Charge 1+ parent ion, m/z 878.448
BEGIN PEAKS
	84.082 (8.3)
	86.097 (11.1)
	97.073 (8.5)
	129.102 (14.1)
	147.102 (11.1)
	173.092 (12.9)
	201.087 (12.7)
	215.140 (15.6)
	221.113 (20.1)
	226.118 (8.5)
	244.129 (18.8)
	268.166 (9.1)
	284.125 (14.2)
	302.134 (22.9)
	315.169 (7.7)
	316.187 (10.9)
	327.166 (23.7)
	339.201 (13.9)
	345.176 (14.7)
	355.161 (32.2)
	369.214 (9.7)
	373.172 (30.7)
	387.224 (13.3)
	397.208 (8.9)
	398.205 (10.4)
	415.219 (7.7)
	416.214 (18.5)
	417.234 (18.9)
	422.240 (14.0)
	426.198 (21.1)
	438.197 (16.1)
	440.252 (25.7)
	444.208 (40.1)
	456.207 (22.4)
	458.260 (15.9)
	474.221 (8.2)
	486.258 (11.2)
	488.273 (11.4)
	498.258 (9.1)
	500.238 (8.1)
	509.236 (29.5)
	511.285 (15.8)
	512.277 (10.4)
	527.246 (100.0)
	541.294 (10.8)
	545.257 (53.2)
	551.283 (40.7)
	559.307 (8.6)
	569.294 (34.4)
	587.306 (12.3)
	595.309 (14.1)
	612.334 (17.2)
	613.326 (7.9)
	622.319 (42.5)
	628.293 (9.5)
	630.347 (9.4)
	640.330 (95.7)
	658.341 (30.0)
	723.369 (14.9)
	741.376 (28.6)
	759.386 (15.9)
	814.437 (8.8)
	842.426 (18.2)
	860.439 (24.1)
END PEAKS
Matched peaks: 221.113 -> y2 | 201.087 -> b2 | 302.134 -> b3 | 373.172 -> b4 | 444.208 -> b5 | 545.257 -> b6 | 658.341 -> b7 | 759.386 -> b8 | 316.187 -> y3-H2O | 417.234 -> y4-H2O | 488.273 -> y5-H2O | 559.307 -> y6-H2O | 355.161 -> b4-H2O | 426.198 -> b5-H2O | 527.246 -> b6-H2O | 640.330 -> b7-H2O | 741.376 -> b8-H2O | 173.092 -> a2 | 345.176 -> a4 | 416.214 -> a5 | 630.347 -> a7 | 860.439 -> precursor-H2O | 215.140 -> TL internal | 226.118 -> TAA-H2O internal | 244.129 -> TAA internal | 387.224 -> ATLT internal | 86.097 -> L/I immonium
ID: AETAATLTT (0.99)
Modifications: none | Monoisotopic mass: 877.4393 Da | Cleavages seen: 7 of 8 | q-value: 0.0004 | From protein: Ribonucleoside-diphosphate reductase large subunit (RRM1, P23921) | Measured neutral mass: 877.441 Da | Order taken from the database: A1-E2

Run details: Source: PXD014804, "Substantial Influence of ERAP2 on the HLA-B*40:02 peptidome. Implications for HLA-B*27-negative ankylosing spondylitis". The sample material stems from Homo sapiens. Sample conditions: strain: HMy2.C1R transfected with HLA-B*40:02; material: B lymphoblastoid cells; extract: HLA class I-bound peptides (W6/32 immunoaffinity, acid elution). Take into account that no protease digestion was applied to these peptides. Data were collected with HCD fragmentation on Q Exactive.